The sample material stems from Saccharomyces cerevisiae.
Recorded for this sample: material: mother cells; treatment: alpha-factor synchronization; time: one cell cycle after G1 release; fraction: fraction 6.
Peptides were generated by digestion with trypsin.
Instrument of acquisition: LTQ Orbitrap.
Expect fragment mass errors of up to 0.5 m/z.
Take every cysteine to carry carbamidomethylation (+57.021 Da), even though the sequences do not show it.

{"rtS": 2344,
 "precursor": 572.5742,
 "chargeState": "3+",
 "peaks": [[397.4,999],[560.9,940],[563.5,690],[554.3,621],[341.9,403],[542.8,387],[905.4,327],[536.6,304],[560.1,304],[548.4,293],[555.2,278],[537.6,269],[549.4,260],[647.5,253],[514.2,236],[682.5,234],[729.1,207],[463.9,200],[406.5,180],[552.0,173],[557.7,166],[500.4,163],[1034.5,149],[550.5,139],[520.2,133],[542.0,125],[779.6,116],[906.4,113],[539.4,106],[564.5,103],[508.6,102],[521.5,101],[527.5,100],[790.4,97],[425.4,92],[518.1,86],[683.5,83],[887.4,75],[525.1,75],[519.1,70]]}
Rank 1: TGTYHDDDEPCHLR
Certainty: 0.99
Elemental formula: C70H102N22O27S; Error: +0.1 ppm; Cleavages seen: 10 of 13; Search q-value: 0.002; From protein: Probable electron transfer flavoprotein-ubiquinone oxidoreductase, mitochondrial (CIR2, Q08822); Protein positions: 536-549; Neutral mass: 1714.701 Da; Residues whose order the peaks leave open: P10-C11, H12-R14
Identified fragments: 341.9 is y5++, 406.5 is y6++, 425.4 is y3, 463.9 is y7++, 518.1 is b9++, 520.2 is y12+++, 521.5 is y8++, 539.4 is y13+++, 560.1 is b5, 647.5 is y10++, 682.5 is y5, 683.5 is y5 M+1, 729.1 is y11++, 779.6 is y12++, 790.4 is b7, 887.4 is b8-H2O, 905.4 is b8, 906.4 is b8 M+1, 1034.5 is b9